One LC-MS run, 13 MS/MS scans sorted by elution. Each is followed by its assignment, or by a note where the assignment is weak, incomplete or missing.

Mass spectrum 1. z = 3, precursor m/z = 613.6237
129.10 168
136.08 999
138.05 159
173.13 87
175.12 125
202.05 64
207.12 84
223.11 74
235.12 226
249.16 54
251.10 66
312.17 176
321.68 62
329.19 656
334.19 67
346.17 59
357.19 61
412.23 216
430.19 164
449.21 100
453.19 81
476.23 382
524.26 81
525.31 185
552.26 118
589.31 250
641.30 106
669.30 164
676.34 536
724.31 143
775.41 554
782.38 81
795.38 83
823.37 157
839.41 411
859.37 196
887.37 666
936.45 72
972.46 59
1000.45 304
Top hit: GDRLFM(ox)YTDGIVELR + a potassium ion in place of a proton (+37.956 Da) (site open), 0.30
Interpreted peaks:
ion	m/z
y1	175.12
y5^2+	334.19
y7	839.41
y9^2+	552.26
b5	589.31
b8	1000.45
b8-CH4SO	936.45
a8	972.46
imm. Y	136.08

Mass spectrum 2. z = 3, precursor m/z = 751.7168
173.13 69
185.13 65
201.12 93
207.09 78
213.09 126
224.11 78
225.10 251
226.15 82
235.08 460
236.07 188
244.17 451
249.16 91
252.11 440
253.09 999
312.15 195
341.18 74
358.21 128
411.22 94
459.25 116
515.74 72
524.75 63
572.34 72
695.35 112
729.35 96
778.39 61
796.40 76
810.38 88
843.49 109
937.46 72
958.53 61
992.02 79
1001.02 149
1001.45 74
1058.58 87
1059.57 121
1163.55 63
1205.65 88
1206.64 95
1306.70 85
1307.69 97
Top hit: N(deam)HPDVVFHTFTNGTLLTNPK, 0.95
Precursor mass error: +2.7 ppm; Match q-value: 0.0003
Interpreted peaks:
ion	m/z
y2	244.17
y3	358.21
y4	459.25
y5	572.34
y8	843.49
y10	1058.58
y11	1205.65
y12	1306.70
y18^2+	1001.02
b2	253.09
b7	810.38
b9^2+	524.75
y2-H2O	226.15
y3-NH3	341.18
y18-H2O^2+	992.02
b2-H2O	235.08
b2-NH3	236.07
b9-H2O^2+	515.74
a2	225.10
int. PD	213.09
int. PDV	312.15
int. PDVV	411.22
int. PDVVFH	695.35
y12 iso1	1307.69

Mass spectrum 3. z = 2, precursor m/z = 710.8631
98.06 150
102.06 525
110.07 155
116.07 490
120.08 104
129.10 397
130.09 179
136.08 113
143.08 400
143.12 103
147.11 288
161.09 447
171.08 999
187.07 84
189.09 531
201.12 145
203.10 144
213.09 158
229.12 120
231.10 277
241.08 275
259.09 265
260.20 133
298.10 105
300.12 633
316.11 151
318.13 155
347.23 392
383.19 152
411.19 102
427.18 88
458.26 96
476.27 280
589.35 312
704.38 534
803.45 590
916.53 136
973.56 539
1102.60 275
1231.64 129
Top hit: STEEGLVDIESLK via the M+1 peak, 0.99
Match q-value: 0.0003
Interpreted peaks:
ion	m/z
y1	147.11
y2	260.20
y3	347.23
y4	476.27
y5	589.35
y6	704.38
y7	803.45
y8	916.53
y9	973.56
y10	1102.60
y11	1231.64
b2	189.09
b3	318.13
y1-H2O	129.10
y1-NH3	130.09
y4-H2O	458.26
b2-H2O	171.08
b3-H2O	300.12
a2	161.09
int. EG	187.07
int. SL	201.12
int. TE-CO	203.10
int. TE-H2O	213.09
int. DI	229.12
int. TE	231.10
int. EE-H2O	241.08
int. EE	259.09
int. EEG-H2O	298.10
int. EEG	316.11
imm. E	102.06

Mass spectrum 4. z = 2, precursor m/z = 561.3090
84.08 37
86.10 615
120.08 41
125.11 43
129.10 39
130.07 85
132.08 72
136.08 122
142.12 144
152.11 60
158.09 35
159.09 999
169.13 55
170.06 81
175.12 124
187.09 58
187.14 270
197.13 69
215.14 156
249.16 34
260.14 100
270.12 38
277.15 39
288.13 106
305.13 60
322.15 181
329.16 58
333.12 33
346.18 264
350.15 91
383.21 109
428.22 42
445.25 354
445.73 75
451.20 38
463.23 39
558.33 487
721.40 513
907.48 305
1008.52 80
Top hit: LTWYLVGNR, 0.99
Precursor mass error: +0.5 ppm; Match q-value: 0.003; Peptide ends: one end was not made by the enzyme
Interpreted peaks:
ion	m/z
y1	175.12
y3	346.18
y4	445.25
y5	558.33
y6	721.40
y7	907.48
y8	1008.52
b2	215.14
y1-NH3	158.09
y3-NH3	329.16
y4-NH3	428.22
y7-NH3^2+	445.73
b2-H2O	197.13
b3-H2O	383.21
a2	187.14
int. YL-CO	249.16
int. TW-CO	260.14
int. TW-H2O	270.12
int. YL	277.15
int. TW	288.13
int. WY-CO	322.15
int. WY	350.15
int. TWY	451.20
int. WYL	463.23
imm. L/I	86.10
imm. Y	136.08
imm. W	159.09

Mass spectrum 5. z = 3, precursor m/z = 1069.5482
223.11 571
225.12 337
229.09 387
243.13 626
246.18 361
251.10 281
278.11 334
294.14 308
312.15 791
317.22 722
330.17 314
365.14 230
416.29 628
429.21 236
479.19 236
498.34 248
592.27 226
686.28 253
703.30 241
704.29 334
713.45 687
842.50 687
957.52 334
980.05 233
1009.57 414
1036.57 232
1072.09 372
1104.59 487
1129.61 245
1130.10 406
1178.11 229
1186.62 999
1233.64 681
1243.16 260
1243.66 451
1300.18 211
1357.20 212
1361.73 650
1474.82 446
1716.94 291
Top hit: ELSYNNINDANGAIEIIKEFDEPTVVAVK via the M+1 peak, 0.99
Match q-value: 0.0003
Interpreted peaks:
ion	m/z
y2	246.18
y3	317.22
y4	416.29
y7	713.45
y8	842.50
y9	957.52
y10	1104.59
y11	1233.64
y12	1361.73
y13	1474.82
y15	1716.94
y19^2+	1036.57
y20^2+	1072.09
y21^2+	1129.61
y22^2+	1186.62
y23^2+	1243.16
y24^2+	1300.18
y25^2+	1357.20
b2	243.13
b3	330.17
y22-NH3^2+	1178.11
b2-H2O	225.12
b3-H2O	312.15
b6-H2O	703.30
b6-NH3	704.29
int. SY-CO	223.11
int. NN	229.09
int. SY	251.10
int. YN	278.11
int. SYN	365.14
int. SYNN	479.19
y21^2+ iso1	1130.10
y23^2+ iso1	1243.66

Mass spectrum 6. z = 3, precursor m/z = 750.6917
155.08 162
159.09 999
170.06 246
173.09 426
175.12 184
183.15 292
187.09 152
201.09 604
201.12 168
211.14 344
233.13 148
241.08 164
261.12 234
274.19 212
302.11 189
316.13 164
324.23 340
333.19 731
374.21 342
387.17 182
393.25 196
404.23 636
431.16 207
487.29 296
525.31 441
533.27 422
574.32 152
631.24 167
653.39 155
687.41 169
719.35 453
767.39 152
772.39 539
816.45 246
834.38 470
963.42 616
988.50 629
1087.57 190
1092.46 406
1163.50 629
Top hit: YPIISLEDGVAEEDWE(me)GWK, 0.20; alternatively YPIISLEDGVAEEDWEGWK(me), 0.10
Interpreted peaks (best match):
ion	m/z
y2	333.19
y4	533.27
y5	719.35
y6	834.38
y7	963.42
y8	1092.46
y9	1163.50
b2	261.12
b3	374.21
b4	487.29
b5	574.32
b6	687.41
b7	816.45
b9	988.50
b10	1087.57
a2	233.13
int. AE-CO	173.09
int. PI-CO	183.15
int. AE	201.09
int. IS	201.12
int. PI	211.14
int. DW	302.11
int. PII	324.23
int. WE(me)G	387.17
int. EDW	431.16
int. PIISLE	653.39
imm. W	159.09

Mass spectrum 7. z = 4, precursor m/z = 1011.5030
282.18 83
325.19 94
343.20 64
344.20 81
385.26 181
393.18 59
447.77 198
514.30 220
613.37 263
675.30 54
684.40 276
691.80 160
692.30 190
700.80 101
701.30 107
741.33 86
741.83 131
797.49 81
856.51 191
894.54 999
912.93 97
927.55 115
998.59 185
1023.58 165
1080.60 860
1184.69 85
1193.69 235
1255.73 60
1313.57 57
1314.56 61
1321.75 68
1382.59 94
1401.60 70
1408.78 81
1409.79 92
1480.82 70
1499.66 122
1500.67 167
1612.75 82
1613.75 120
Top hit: TGFSFGNKTDEESVLQTIDYAEQASQLGEPLAVELPR via the M+3 peak, 0.85
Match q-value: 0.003
Interpreted peaks:
ion	m/z
y3	385.26
y4	514.30
y5	613.37
y6	684.40
y7	797.49
y8	894.54
y8^2+	447.77
y9	1023.58
y10	1080.60
y11	1193.69
y12	1321.75
y13	1408.78
b4	393.18
b12	1313.57
b13^2+	700.80
b14	1499.66
b15	1612.75
b13-H2O	1382.59
b13-H2O^2+	691.80
b14-H2O^2+	741.33
int. PLA	282.18
int. LQT-H2O	325.19
int. LQT	343.20
b13-H2O^2+ iso1	692.30
b13^2+ iso1	701.30
b14-H2O^2+ iso1	741.83
b12 iso1	1314.56
y13 iso1	1409.79
b14 iso1	1500.67
b15 iso1	1613.75

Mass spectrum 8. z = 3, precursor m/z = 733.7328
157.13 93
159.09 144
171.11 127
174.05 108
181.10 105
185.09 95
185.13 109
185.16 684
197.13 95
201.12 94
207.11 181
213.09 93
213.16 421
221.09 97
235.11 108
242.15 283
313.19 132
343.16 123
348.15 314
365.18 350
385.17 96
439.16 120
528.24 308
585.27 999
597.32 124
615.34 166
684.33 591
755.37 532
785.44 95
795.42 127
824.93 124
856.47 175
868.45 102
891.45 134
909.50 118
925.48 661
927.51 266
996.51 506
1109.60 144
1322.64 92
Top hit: VIETTALGAAYLAGLAVGYW(diox)K, 0.90
Precursor mass error: +6.5 ppm; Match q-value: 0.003
Interpreted peaks:
ion	m/z
y2	365.18
y3	528.24
y4	585.27
y5	684.33
y6	755.37
y7	868.45
y8	925.48
y9	996.51
y10	1109.60
b2	213.16
b6	615.34
b8	785.44
b9	856.47
b10	927.51
y2-NH3	348.15
b6-H2O	597.32
b10-H2O	909.50
a2	185.16
int. AL-CO	157.13
int. LG	171.11
int. AL	185.13
int. AY-CO	207.11
int. GY	221.09
int. AY	235.11
int. ALG	242.15
int. ALGA	313.19
int. GYW(diox)	439.16
imm. W	159.09

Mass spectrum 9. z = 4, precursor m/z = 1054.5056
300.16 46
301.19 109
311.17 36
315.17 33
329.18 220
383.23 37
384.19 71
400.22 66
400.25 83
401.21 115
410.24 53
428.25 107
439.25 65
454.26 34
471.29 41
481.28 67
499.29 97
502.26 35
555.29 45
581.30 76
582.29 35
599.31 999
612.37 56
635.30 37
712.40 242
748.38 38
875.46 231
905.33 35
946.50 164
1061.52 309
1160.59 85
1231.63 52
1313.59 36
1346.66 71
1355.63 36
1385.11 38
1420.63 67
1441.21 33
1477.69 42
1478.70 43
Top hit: GSALQALEC(cam)DSNDPNHPAYKPILDLMDAVDSYIPTPER via the M+2 peak, 0.55
Interpreted peaks:
ion	m/z
y3	401.21
y4	502.26
y5	599.31
y5^2+	300.16
y6	712.40
y7	875.46
b4	329.18
y3-NH3	384.19
y5-H2O	581.30
y5-NH3	582.29
b4-H2O	311.17
a4	301.19
int. SALQ	400.22
int. PILD	439.25

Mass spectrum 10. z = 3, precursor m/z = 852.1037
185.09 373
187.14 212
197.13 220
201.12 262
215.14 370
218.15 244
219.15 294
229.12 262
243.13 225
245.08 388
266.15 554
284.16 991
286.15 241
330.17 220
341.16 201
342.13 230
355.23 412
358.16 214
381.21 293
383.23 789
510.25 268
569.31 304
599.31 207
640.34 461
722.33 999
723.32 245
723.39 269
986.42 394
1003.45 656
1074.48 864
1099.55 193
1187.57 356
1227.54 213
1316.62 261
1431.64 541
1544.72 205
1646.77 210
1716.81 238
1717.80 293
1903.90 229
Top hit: VGIPSVVWATIDELAH(ox)QPDEYAK, 0.70
Interpreted peaks:
ion	m/z
y2	218.15
y3	381.21
y4	510.25
y6	722.33
y8	1003.45
y9	1074.48
y10	1187.57
y11	1316.62
y12	1431.64
y13	1544.72
y15	1716.81
y2-NH3	201.12
y8-NH3	986.42
int. PSV-H2O	266.15
int. PSV	284.16
int. TID	330.17
int. PDE	342.13
int. IDE	358.16
int. PSVV	383.23
int. PSVVW	569.31
int. PSVVWA	640.34

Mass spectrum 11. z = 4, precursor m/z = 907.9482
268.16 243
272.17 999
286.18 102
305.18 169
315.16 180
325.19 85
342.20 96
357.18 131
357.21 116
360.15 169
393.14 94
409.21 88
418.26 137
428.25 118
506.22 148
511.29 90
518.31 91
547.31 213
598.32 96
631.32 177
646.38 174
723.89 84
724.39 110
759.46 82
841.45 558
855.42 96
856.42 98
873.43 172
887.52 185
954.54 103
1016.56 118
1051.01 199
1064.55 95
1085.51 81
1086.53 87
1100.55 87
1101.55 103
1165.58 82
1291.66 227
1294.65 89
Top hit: no reliable match

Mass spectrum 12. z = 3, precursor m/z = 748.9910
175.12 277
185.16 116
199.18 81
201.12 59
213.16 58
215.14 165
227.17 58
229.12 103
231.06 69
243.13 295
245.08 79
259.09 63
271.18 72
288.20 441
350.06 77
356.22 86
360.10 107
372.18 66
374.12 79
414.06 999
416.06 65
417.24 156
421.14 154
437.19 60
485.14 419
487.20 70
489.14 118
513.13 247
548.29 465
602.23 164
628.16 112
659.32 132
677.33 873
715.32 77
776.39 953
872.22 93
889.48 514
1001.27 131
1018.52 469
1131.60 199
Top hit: C(triox)DM(ox)VDDEELLELVEMEIR, 0.90
Precursor mass error: +1.2 ppm; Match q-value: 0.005
Interpreted peaks:
ion	m/z
y1	175.12
y2	288.20
y3	417.24
y4	548.29
y5	677.33
y6	776.39
y7	889.48
y8	1018.52
y9	1131.60
b3	414.06
b4	513.13
b5	628.16
b7	872.22
b8	1001.27
y2-NH3	271.18
y5-H2O	659.32
b3-CH4SO	350.06
a4	485.14
int. LV-CO	185.16
int. LL-CO	199.18
int. VE-CO	201.12
int. LV	213.16
int. EL-CO	215.14
int. LL	227.17
int. VE	229.12
int. DD	231.06
int. EL	243.13
int. DE	245.08
int. EE	259.09
int. ELL	356.22
int. DDE	360.10
int. EEL	372.18
int. DEE	374.12
int. DEEL	487.20
int. DDEE	489.14

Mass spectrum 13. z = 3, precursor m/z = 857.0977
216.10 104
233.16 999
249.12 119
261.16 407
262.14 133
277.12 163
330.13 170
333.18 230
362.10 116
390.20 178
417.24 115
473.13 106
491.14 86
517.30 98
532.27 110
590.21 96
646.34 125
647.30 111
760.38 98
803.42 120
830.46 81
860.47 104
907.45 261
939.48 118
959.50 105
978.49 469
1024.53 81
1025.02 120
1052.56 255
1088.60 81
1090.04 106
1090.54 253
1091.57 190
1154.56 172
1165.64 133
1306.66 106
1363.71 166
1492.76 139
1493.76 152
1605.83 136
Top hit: LFEMDDVILEFEKEAIEAIADK via the M+1 peak, 0.99
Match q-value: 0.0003
Interpreted peaks:
ion	m/z
y2	262.14
y3	333.18
y5	517.30
y6	646.34
y8	830.46
y9	959.50
y12	1363.71
y13	1492.76
y14	1605.83
y14^2+	803.42
y18^2+	1024.53
y19^2+	1090.04
y20^2+	1154.56
b2	261.16
b3	390.20
a2	233.16
int. FE-CO	249.12
int. FE	277.12
int. DDV	330.13
int. MDD	362.10
int. EMDD	491.14
y18^2+ iso1	1025.02
y19^2+ iso1	1090.54
y13 iso1	1493.76

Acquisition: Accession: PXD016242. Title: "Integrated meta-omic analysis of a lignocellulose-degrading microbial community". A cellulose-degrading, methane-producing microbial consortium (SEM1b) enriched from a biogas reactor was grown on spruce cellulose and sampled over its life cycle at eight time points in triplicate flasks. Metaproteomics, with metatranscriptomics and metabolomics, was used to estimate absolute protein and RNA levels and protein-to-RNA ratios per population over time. Proteolysis: trypsin. Mass spectrometer: Q Exactive. Fragmentation method: HCD.